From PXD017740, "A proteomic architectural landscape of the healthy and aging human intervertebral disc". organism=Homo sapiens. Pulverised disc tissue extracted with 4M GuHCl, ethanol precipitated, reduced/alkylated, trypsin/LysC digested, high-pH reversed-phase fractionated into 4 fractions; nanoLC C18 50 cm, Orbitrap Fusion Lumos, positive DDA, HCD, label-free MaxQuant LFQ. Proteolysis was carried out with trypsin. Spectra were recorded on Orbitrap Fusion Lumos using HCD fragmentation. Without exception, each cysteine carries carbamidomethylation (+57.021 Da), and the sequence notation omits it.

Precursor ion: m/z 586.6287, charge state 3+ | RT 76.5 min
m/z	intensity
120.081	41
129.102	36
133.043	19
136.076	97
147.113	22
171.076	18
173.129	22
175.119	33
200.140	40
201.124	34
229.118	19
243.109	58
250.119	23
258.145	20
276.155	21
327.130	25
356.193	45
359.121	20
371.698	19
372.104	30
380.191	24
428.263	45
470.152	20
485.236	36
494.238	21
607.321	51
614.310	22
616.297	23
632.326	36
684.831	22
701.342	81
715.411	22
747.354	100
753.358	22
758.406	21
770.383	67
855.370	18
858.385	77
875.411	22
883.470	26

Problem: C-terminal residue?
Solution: K = lysine.

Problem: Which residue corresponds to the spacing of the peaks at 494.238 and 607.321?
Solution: Delta = 113.083; match: leucine or isoleucine (L/I) (residue mass 113.084).

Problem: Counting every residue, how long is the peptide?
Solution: 14 residues long.

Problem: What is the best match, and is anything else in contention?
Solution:
1) NLEHLYLQN[Deamidated]NEIEK: very likely

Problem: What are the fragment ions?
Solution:
747.354: y6
136.076: immonium Y
858.385: y7-NH3
770.383: b6
607.321: b5
200.140: a2
129.102: y1-H2O
632.326: y5
883.470: b7
380.191: internal LEH
753.358: b6-NH3
147.113: y1
875.411: y7
614.310: y5-H2O
494.238: b4
276.155: y2
258.145: y2-H2O
359.121: internal N[Deamidated]NE

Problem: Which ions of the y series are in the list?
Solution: y1, y2, y5, y6 and y7.

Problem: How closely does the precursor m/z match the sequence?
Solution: Against the calculated m/z of 586.6283, the error is +0.6 ppm.

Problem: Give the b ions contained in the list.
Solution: b4, b5, b6 and b7.

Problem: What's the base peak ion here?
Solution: Identity of m/z 747.354: y6 - the last 6 residues (NNEIEK), charge 1+.